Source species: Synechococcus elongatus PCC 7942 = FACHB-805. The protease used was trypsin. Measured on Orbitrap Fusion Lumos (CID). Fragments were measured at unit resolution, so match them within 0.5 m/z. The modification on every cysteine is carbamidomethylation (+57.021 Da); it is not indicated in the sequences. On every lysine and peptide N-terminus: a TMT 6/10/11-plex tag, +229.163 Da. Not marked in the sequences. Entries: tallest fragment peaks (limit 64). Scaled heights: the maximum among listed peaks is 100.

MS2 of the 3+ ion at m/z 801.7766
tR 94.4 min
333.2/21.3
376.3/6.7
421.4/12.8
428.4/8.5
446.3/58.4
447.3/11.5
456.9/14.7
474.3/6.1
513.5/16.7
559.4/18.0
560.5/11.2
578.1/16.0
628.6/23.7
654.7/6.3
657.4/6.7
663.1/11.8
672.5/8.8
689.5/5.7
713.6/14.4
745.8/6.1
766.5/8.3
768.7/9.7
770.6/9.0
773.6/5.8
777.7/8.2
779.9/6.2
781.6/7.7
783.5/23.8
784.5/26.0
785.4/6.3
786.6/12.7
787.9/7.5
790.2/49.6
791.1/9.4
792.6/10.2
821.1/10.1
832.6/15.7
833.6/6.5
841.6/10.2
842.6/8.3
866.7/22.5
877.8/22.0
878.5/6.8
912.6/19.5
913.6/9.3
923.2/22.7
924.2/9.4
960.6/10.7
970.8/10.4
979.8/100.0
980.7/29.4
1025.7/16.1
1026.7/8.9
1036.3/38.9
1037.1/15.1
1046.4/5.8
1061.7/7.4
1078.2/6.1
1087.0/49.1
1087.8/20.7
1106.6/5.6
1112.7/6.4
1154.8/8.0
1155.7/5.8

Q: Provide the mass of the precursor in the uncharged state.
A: 2402.308 Da. Working: subtract the proton mass 1.00728 from the m/z, then multiply by 3.

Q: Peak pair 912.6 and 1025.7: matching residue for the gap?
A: Between the peaks lies a gap of 113.1, matching leucine or isoleucine (L/I), for which the residue mass is 113.1.

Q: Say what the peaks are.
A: y3 +TGR at 333.2, y4 +L at 446.3, y5 +I at 559.4, y6 +L at 672.5, y7 +C at 832.6, y8 +Q at 960.6, y9 +T at 1061.7, b4 at 657.4, b5 +L at 770.6, b6 +A at 841.6, b7 +A at 912.6, b8 +L at 1025.7, b9 +E at 1154.8, b10 2+ +T at 628.6, b13 2+ +STQ at 786.6, b14 2+ +C at 866.7, b15 2+ +L at 923.2, b16 2+ +I at 979.8, b17 2+ +L at 1036.3, b18 2+ +T at 1087.0, b11-H2O 2+ at 663.1, b12-H2O 2+ at 713.6, b13-H2O 2+ at 777.7, b16-H2O 2+ at 970.8, y4 isotope at 447.3, y7 isotope at 833.6, b7 isotope at 913.6, b8 isotope at 1026.7, b9 isotope at 1155.7

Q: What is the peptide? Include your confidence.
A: ADIQLAALETSTQCLILTGR (confidence 99%)

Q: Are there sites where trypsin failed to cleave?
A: None.

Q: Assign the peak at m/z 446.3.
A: m/z 446.3 = y4; the last 4 residues (LTGR), charge 1+.